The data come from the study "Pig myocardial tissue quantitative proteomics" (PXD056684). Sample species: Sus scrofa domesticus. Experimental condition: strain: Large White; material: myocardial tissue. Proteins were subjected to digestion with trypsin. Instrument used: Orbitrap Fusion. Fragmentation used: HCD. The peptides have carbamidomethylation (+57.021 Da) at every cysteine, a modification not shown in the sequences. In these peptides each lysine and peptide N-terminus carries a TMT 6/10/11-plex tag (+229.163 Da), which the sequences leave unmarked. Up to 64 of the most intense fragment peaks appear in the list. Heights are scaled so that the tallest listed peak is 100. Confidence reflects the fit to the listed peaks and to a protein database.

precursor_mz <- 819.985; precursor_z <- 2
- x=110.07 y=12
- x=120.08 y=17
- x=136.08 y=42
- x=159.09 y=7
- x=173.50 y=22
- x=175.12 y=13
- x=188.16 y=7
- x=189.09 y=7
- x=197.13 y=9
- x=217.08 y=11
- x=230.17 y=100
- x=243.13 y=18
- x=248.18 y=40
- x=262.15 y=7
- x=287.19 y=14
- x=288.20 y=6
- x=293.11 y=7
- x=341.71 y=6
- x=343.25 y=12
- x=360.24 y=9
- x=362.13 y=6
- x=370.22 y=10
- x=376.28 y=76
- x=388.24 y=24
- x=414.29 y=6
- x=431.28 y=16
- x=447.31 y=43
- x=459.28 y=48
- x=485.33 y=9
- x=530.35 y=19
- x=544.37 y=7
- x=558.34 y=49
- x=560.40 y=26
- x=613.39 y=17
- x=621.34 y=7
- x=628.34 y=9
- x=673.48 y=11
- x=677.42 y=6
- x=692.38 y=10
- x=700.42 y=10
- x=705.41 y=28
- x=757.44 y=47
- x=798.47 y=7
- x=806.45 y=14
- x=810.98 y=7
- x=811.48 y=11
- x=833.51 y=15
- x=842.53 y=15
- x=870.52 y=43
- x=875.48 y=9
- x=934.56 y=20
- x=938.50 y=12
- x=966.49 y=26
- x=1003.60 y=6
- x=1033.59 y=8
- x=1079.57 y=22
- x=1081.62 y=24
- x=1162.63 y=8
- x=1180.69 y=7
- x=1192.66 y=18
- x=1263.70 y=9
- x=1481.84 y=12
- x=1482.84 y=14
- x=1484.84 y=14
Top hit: GTAVFTCILAK (confidence 99%)
Mods: only the fixed ones; Calculated mass: 1637.9580 Da; Bond coverage: 10 of 10
What each peak is:
  120.08 Imm-F
  230.17 intact tag
  287.19 b1
  360.24 a2
  376.28 y1
  388.24 b2
  431.28 a3
  447.31 y2
  459.28 b3
  530.35 a4
  558.34 b4
  560.40 y3
  673.48 y4
  677.42 a5
  705.41 b5
  806.45 b6
  810.98 precursor-H2O++
  811.48 precursor-NH3++
  833.51 y5
  934.56 y6
  938.50 a7
  966.49 b7
  1079.57 b8
  1081.62 y7
  1180.69 y8
  1192.66 b9
  1263.70 b10
Probably co-isolated: LAAQSGLYESEEL, charge 2, m/z 819.92; its peaks: b2 414.29, b3 485.33, b4 613.39, b5 700.42, b6 757.44, b7 870.52, b8 1033.59, b9 1162.63